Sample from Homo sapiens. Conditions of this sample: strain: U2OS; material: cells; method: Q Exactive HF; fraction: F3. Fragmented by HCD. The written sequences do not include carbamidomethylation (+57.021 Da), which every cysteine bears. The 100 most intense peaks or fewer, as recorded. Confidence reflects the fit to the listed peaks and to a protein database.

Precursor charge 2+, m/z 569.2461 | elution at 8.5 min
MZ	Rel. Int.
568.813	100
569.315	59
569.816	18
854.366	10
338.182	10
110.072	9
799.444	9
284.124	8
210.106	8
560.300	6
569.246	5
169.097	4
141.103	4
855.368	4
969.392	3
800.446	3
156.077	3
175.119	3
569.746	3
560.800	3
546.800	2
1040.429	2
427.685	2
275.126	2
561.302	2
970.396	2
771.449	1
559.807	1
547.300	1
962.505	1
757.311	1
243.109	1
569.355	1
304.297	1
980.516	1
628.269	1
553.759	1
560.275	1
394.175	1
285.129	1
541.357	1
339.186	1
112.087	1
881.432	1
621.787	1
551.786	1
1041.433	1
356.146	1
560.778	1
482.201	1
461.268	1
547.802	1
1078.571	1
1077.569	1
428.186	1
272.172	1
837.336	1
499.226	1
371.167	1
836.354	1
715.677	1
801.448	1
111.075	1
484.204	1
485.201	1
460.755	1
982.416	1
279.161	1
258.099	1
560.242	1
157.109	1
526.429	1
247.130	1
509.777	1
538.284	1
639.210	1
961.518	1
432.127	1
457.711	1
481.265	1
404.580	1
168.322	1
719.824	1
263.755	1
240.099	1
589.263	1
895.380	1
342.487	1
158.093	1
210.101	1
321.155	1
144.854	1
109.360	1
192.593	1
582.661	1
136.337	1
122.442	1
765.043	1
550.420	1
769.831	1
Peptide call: PADPEEQQSH, 0.99
Modified residues: none | Molecular formula: C46H68N14O20 | Mass error: +3.7 ppm | Backbone bonds with an ion: 9 of 9 | Protein match: Zinc finger protein 281 (ZNF281, Q9Y2X9) | Residues: 132-141 | Organism: Homo sapiens | Order not shown by the fragments: none
Fragment matches:
854.366,y7
110.072,immonium H
284.124,b3
569.246,p^2
169.097,b2
141.103,a2
855.368,y7 isotope
969.392,y8
156.077,y1
569.746,p^2 isotope
1040.429,y9
427.685,y7^2
970.396,y8 isotope
757.311,y6
243.109,y2
628.269,y5
285.129,b3 isotope
1041.433,y9 isotope
356.146,internal-PEE
482.201,y4-17
428.186,y7^2 isotope
837.336,y7-17
499.226,y4
371.167,y3
836.354,y7-18
111.075,immonium H isotope
484.204,internal-PEEQ
485.201,y8^2
982.416,b9
560.242,p-18^2
895.380,b8